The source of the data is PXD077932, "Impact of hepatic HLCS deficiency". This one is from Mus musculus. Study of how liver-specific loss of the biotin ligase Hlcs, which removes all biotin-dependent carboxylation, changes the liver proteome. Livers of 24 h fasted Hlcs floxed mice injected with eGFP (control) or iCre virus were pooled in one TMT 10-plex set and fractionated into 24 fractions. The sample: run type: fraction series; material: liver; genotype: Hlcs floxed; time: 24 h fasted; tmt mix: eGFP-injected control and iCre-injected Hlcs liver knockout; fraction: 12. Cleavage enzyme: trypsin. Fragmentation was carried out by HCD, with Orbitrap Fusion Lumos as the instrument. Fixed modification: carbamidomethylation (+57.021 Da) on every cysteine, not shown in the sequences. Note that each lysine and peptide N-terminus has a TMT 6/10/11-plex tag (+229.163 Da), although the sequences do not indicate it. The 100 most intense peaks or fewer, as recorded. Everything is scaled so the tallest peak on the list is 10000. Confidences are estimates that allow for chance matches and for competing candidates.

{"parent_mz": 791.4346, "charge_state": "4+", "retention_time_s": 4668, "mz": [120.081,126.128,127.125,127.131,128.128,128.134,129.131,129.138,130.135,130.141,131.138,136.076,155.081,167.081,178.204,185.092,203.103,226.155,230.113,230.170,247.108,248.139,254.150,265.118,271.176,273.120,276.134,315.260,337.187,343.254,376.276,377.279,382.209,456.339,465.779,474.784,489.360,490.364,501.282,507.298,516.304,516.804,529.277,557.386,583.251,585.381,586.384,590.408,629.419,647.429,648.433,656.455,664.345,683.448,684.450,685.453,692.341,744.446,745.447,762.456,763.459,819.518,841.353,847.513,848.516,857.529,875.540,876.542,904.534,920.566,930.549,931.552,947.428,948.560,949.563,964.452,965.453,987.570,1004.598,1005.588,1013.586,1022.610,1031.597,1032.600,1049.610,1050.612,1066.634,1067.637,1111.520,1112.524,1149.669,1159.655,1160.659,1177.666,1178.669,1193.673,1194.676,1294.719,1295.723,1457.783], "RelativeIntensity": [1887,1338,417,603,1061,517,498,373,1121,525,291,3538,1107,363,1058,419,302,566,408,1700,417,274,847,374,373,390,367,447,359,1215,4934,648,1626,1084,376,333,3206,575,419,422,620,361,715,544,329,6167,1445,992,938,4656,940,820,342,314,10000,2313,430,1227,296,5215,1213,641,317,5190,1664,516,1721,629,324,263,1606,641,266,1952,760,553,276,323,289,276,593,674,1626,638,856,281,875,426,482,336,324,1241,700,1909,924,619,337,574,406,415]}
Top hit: ILEVYTTQPGVQFYTGNFLDGTLK
Match probability: 99%
Modifications: only the fixed ones
Chemical formula: C142[13C]8H230N30[15N]2O42
Matched intensity: 90%
Backbone bonds with an ion: 18 of 23
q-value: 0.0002
Protein: Galactose mutarotase (Galm, Q8K157)
Residues: 268-291
Protein's organism: Mus musculus
Order not shown by the fragments: P9-F13, G16-N17
Assigned peaks:
120.081: immonium F
126.128: reporter
127.125: reporter
127.131: reporter
128.128: reporter
128.134: reporter
129.131: reporter
129.138: reporter
130.135: reporter
130.141: reporter
131.138: reporter
136.076: immonium Y
155.081: int(PG)
185.092: int(TT-H2O)
203.103: int(TT)
230.113: int(TQ)
230.170: cleaved tag
247.108: int(YT-H2O)
248.139: int(QF-CO)
254.150: int(PGV)
265.118: int(YT)
273.120: int(TGN)
276.134: int(QF)
315.260: a1
343.254: b1
376.276: y1
377.279: y1+i
382.209: int(QPGV)
456.339: b2
489.360: y2
490.364: y2+i
529.277: int(PGVQF)
557.386: a3
585.381: b3
586.384: b3+i
590.408: y3
629.419: y4-H2O
647.429: y4
648.433: y4+i
656.455: a4
684.450: b4
685.453: b4+i
692.341: int(PGVQFY)
744.446: y5-H2O
745.447: y5-H2O+i
762.456: y5
763.459: y5+i
819.518: a5
847.513: b5
848.516: b5+i
857.529: y6-H2O
875.540: y6
876.542: y6+i
920.566: a6
930.549: b6-H2O
931.552: b6-H2O+i
948.560: b6
949.563: b6+i
1004.598: y7-H2O
1005.588: y7-NH3
1022.610: y7
1031.597: b7-H2O
1032.600: b7-H2O+i
1049.610: b7
1050.612: b7+i
1149.669: a8
1159.655: b8-H2O
1160.659: b8-H2O+i
1177.666: b8
1178.669: b8+i
1193.673: y9
1194.676: y9+i
1294.719: y10
1295.723: y10+i
1457.783: y11